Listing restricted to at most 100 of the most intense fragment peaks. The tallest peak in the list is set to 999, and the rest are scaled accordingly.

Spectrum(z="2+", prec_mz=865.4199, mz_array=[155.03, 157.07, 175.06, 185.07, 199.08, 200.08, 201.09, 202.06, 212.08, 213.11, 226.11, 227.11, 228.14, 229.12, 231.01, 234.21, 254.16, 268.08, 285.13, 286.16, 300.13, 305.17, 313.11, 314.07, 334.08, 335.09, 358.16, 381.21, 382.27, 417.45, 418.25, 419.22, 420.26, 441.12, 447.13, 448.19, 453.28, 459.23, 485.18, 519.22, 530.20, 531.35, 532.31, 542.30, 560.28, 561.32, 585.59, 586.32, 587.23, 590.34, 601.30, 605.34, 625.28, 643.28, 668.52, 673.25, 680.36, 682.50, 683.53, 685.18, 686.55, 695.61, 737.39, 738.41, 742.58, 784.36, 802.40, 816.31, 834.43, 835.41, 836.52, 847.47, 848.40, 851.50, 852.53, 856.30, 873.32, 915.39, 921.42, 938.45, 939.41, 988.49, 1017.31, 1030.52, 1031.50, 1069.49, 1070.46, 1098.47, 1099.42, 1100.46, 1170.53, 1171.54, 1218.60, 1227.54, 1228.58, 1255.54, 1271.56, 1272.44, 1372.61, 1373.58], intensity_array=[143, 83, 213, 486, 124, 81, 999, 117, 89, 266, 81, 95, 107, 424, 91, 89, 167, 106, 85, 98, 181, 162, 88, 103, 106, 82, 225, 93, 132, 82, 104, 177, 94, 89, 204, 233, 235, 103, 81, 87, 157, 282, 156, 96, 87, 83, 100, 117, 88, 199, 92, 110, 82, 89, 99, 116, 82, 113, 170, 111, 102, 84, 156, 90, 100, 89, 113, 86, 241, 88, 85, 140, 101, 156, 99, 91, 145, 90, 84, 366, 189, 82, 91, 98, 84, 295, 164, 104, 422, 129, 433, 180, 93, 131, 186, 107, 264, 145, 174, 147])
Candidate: DIETTTMSNFHAQVK[Label:13C(6)15N(2)] [0.99]
PTMs: a heavy SILAC label on K15
Formula: C67[13C]6H116N18[15N]2O26S
Calculated monoisotopic mass: 1728.8232 Da
Source protein: Lysine-specific demethylase RSBN1L (RSBN1L, Q6PCB5)
Position in protein: 436-450
Peak annotations: 155.03 [y(1)] | 201.09 [a(2)] | 229.12 [b(2)] | 254.16 [y(2)] | 358.16 [b(3)] | 382.27 [y(3)] | 441.12 [b(4)-18] | 453.28 [y(4)] | 459.23 [b(4)] | 542.30 [b(5)-18] | 560.28 [b(5)] | 590.34 [y(5)] | 643.28 [b(6)-18] | 737.39 [y(6)] | 738.41 [y(6) isotope] | 834.43 [y(7)-17] | 835.41 [y(7)-17 isotope] | 851.50 [y(7)] | 852.53 [y(7) isotope] | 856.30 [precursor-18^2+] | 921.42 [y(8)-17] | 938.45 [y(8)] | 939.41 [y(8) isotope] | 1069.49 [y(9)] | 1070.46 [y(9) isotope] | 1170.53 [y(10)] | 1171.54 [y(10) isotope] | 1271.56 [y(11)] | 1272.44 [y(11) isotope] | 1372.61 [y(12)] | 1373.58 [y(12) isotope]

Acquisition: The origin of the sample is Homo sapiens. MS used: Orbitrap Fusion. Fragments were measured at unit resolution, so match them within 0.5 m/z.